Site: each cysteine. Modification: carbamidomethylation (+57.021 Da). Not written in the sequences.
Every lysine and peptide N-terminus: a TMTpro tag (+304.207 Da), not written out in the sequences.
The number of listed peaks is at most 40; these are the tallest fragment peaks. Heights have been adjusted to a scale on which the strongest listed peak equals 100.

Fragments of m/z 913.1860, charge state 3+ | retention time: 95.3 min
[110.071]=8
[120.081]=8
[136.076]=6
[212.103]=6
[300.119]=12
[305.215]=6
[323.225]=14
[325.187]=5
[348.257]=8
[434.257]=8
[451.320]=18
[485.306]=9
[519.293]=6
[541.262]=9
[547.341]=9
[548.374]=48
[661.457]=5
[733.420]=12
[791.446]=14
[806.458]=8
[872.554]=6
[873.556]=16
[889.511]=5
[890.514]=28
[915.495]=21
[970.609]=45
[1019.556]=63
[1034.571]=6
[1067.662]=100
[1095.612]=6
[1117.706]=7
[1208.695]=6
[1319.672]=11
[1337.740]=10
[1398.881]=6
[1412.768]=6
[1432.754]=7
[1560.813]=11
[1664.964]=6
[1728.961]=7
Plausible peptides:
1. EIWGVEPSDLQIPPPNLPK (0.99)
Chemical formula: C115[13C]14H203N25[15N]4O35
Share of listed intensity explained: 27%
Backbone bonds with an ion: 9 of 18
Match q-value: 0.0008
Species: Rattus norvegicus
What each peak is:
mz,ion
548.374,y2
451.320,y1
300.119,PSD internal
733.420,b3
541.262,PSDLQ internal
485.306,y6^2+
547.341,b2
434.257,b1
519.293,PPPNL internal
872.554,y5
305.215,intact tag
661.457,y3
325.187,PNL internal
889.511,b5

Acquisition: organism=Rattus norvegicus. The sample: material: hippocampus; time: aged (70 weeks old at start); tmt mix: ethanol gavage and water gavage rats; fraction: 4. Proteins were cut into peptides with trypsin. Spectrometer: Q Exactive HF.